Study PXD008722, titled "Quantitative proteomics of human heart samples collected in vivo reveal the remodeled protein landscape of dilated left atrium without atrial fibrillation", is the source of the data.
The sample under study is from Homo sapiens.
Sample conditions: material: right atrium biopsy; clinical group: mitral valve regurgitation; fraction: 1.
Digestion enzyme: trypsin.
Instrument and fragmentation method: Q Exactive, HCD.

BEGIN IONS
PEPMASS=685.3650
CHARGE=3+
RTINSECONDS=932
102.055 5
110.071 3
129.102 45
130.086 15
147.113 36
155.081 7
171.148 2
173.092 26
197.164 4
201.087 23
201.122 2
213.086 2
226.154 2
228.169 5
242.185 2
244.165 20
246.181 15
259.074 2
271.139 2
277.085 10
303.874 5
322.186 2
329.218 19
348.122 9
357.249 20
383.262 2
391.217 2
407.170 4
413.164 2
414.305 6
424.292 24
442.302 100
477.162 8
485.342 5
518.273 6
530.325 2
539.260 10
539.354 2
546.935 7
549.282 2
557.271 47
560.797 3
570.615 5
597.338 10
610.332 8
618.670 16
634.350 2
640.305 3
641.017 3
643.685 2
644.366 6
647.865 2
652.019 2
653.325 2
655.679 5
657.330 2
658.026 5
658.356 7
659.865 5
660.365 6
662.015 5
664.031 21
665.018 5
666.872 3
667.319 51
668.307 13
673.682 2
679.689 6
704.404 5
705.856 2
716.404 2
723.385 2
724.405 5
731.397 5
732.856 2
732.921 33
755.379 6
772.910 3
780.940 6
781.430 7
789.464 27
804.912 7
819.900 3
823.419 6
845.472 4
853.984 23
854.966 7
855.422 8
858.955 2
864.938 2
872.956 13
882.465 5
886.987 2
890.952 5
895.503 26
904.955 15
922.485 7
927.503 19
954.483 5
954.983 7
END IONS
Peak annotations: [(102.06, "imm(E)"), (110.07, "imm(H)"), (129.10, "y1-H2O"), (130.09, "y1-NH3"), (147.11, "y1"), (173.09, "a2"), (201.09, "b2"), (228.17, "y2-H2O"), (246.18, "y2"), (348.12, "b3"), (391.22, "y7(2+)"), (413.16, "b4-CH4SO"), (477.16, "b4"), (530.33, "y5"), (618.67, "y16(3+)"), (644.37, "y6"), (647.87, "y11(2+)"), (664.03, "precursor-CH4SO(3+)"), (679.69, "precursor-NH3(3+)"), (704.40, "y12(2+)"), (705.86, "b12(2+)"), (724.41, "y13-NH3(2+)"), (732.92, "y13(2+)"), (780.94, "y14-NH3(2+)"), (781.43, "y7"), (789.46, "y14(2+)"), (819.90, "b14(2+)"), (845.47, "y15-NH3(2+)"), (853.98, "y15(2+)"), (855.42, "b15(2+)"), (882.47, "y8"), (895.50, "y16-CH4SO(2+)"), (904.96, "b16(2+)"), (927.50, "y16(2+)"), (954.48, "b17(2+)"), (954.98, "b17(2+) isotope")]
Best match: AEM[+15.9949]ELGLRKQTHNNAVVK
Estimated confidence: confident
Modified residues: oxidation on M3
Calculated monoisotopic mass: 2053.0739 Da
Precursor error: -0.3 ppm
Share of listed intensity explained: 46%
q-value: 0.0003
Neutral mass: 2053.073 Da
Residues whose order the peaks leave open: A1-E2, R8-Q10